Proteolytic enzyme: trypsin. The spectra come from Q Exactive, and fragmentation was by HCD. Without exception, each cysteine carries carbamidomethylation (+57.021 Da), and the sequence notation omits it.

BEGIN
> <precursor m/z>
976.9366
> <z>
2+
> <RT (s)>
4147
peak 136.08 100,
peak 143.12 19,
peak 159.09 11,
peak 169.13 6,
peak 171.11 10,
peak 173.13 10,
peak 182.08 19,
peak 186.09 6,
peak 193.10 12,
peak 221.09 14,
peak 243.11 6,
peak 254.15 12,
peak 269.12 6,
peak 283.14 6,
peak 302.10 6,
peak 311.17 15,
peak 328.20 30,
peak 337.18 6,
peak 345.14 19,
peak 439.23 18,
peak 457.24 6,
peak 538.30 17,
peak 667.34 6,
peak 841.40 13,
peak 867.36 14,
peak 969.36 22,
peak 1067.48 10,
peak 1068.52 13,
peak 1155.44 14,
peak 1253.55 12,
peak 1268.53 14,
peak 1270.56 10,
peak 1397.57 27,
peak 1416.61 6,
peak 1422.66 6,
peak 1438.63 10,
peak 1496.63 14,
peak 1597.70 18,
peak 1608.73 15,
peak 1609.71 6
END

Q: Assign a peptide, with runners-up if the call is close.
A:
  GLGGATVELWHADDEGYY, 99%

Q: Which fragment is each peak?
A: Imm-Y 136.08, y_11 1397.57, y_8 969.36, y_2 345.14, a_2 143.12, y_1 182.08, y_13 1597.70, b_6-H2O 439.23, b_7-H2O 538.30, b_16 1608.73, y_9 1155.44, int GY 221.09, y_10 1268.53, y_12 1496.63, int GY-CO 193.10, Imm-W 159.09, b_2 171.11, int ADD 302.10, int GGA 186.09, b_6 457.24, b_8-H2O 667.34, b_14 1422.66

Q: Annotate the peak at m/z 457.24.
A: The peak at m/z 457.24 is b_6: the first 6 residues (GLGGAT), charge 1+.